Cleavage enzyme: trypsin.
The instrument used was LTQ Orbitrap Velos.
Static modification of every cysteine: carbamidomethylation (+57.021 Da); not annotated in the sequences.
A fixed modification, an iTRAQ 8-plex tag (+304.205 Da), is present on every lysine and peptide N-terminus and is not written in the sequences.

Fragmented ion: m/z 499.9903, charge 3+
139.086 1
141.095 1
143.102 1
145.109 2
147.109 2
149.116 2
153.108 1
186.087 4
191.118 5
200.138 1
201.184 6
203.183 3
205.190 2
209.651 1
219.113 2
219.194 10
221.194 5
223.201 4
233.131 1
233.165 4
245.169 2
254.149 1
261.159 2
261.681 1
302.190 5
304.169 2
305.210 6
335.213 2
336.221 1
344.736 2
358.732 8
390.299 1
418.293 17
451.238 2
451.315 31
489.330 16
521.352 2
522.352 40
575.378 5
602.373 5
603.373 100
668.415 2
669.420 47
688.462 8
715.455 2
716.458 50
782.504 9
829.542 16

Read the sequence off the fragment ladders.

The precursor is at m/z 499.9903, its charge is 3+, and its neutral mass is 1496.949 Da.

y series, C-terminal end first, starting from the mass of water plus a proton (19.018):
y1 451.315: +432.297 = K(+304.21)
y2 522.352: +71.037 = A
y3 669.420: +147.068 = F
y4 782.504: +113.084 = L/I
From the last y ion up to MH+: 715.45 = an open gap

b ions in order from the N-terminus, measured from a proton (1.007):
b1 418.293: +417.286 = L/I with the terminal +304.21
b2 489.330: +71.037 = A
b3 603.373: +114.043 = N
b4 716.458: +113.085 = L/I
b5 829.542: +113.084 = L/I
The gap from the last b ion to the whole peptide (MH+, less water) is 650.40, which corresponds to an open gap

Sequence matched: LANILFAK (theoretical mass 1496.954 Da). Caveat: nothing in these steps tells L from I.

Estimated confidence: 99%
Labelled peaks: 186.087 is int AN | 191.118 is int FA-CO | 219.113 is int FA | 233.165 is int LF-CO | 261.159 is int LF | 261.681 is y2++ | 305.210 is cleaved tag | 335.213 is y3++ | 390.299 is a1 | 418.293 is b1 | 451.315 is y1 | 489.330 is b2 | 522.352 is y2 | 575.378 is a3 | 603.373 is b3 | 669.420 is y3 | 688.462 is a4 | 716.458 is b4 | 782.504 is y4 | 829.542 is b5